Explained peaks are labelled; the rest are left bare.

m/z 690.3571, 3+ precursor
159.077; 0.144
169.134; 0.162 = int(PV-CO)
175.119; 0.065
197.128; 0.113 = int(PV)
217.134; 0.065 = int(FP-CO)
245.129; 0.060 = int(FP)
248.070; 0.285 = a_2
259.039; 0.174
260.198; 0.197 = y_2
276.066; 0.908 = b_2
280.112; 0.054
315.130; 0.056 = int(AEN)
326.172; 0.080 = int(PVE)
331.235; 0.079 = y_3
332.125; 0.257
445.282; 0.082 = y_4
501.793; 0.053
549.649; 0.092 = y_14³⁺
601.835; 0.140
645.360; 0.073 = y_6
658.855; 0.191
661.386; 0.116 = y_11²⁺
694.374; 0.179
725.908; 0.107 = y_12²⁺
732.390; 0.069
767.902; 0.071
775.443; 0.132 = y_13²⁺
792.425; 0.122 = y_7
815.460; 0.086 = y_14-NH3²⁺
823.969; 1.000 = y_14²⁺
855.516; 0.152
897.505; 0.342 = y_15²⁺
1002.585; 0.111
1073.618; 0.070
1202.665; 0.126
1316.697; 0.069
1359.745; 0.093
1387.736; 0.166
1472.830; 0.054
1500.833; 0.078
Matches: {"DC(+57.02)FPVEFRLIFAENAIK": "very strong, 99%"}
Chemical formula: C96H145N23O26S
Mass error: +2.1 ppm
Share of listed intensity explained: 64%
Neutral mass: 2068.049 Da

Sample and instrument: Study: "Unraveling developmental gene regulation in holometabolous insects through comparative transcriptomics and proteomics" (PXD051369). Organism of origin: Bombyx mori. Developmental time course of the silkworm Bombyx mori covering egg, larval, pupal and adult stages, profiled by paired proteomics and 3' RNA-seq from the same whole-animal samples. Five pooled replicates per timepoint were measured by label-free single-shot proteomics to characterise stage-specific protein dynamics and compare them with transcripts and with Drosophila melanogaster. Recorded for this sample: material: whole animal; time: pupa, day 3 post-pupation; stage: pupa. Proteolysis was carried out with trypsin. Instrument: Orbitrap Exploris 480 (fragmentation by HCD).